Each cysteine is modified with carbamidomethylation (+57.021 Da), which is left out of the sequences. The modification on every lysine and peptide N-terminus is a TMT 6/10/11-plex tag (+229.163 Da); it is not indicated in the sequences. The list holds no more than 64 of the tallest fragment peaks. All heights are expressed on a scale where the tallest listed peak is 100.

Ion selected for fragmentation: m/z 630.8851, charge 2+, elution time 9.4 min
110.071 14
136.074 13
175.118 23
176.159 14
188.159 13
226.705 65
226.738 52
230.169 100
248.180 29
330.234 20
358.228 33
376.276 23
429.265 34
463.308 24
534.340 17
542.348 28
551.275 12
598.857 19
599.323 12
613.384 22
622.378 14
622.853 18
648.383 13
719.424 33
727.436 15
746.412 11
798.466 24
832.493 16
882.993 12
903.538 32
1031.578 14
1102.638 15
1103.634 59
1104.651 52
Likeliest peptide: QALANASK
Match confidence: 99%
Runners-up: n/a
Modified residues: only the fixed ones; Explained intensity: 50%; Cleavages seen: 7 of 7; Order not fixed by the main ion series: none
Interpreted peaks:
110.071 14 ?
136.074 13 ?
175.118 23 ?
176.159 14 ?
188.159 13 ?
226.705 65 ?
226.738 52 ?
230.169 100 tag ion
248.180 29 ?
330.234 20 a1
358.228 33 b1
376.276 23 y1
429.265 34 b2
463.308 24 y2
534.340 17 y3
542.348 28 b3
551.275 12 ?
598.857 19 ?
599.323 12 ?
613.384 22 b4
622.378 14 precursor-NH3++
622.853 18 ?
648.383 13 y4
719.424 33 y5
727.436 15 b5
746.412 11 ?
798.466 24 b6
832.493 16 y6
882.993 12 ?
903.538 32 y7
1031.578 14 ?
1102.638 15 ?
1103.634 59 ?
1104.651 52 ?

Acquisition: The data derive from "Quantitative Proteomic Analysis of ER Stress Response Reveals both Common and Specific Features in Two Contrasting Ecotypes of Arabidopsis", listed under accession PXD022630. The sample was sourced from Arabidopsis thaliana. Sample details: material: whole seedlings. Proteolysis: trypsin. Note that the data were acquired on Q Exactive with HCD fragmentation.